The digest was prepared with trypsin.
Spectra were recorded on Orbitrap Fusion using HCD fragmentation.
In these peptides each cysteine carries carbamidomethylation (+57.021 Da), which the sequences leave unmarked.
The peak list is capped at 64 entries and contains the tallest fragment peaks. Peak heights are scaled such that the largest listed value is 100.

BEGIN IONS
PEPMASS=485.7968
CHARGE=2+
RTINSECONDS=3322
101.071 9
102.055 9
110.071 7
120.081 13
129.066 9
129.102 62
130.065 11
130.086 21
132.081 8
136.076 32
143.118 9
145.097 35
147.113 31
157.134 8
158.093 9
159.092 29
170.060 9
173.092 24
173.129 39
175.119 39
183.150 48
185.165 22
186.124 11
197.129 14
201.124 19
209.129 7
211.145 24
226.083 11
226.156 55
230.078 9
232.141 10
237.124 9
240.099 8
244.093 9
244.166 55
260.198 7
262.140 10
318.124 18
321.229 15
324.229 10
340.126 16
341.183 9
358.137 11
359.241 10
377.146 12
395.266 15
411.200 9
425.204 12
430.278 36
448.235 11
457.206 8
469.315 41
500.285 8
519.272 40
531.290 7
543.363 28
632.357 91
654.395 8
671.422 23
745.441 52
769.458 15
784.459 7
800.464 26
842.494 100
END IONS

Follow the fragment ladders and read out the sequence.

Precursor m/z 485.7968, charge 2+, neutral mass 969.579 Da.

y ladder from the C-terminus, baseline water + proton = 19.018:
y1 175.119: +156.101 = R
y3 448.235: +273.116 = a gap (could be C(+57.02) + L/I, or S + W, in either order)
y4 519.272: +71.037 = A
y5 632.357: +113.085 = L/I
y6 745.441: +113.084 = L/I
y7 842.494: +97.053 = P
Step from the last y ion to MH+: 128.09 = K

Partial sequence: KPLLA{273.116}R. Read L as L or I.

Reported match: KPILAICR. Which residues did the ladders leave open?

273.116 = IC(cam) (calculated 273.115)
Calculated mass 969.579 Da; observed 969.579 Da.

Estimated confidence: confident
Peak labels:
158.09	y1-NH3
175.12	y1
209.13	b2-NH3
226.16	b2
318.12	y2-NH3
321.23	b3-H2O
324.23	int(PIL)
395.27	int(PILA)
448.24	y3
519.27	y4
632.36	y5
745.44	y6
842.49	y7
Probable co-eluting peptide: ENNVIVTVDPKPK [z=3] - y1 147.11, b2 244.09, y2 244.17, b3 358.14, b4 457.21, y4 469.32, y7 784.46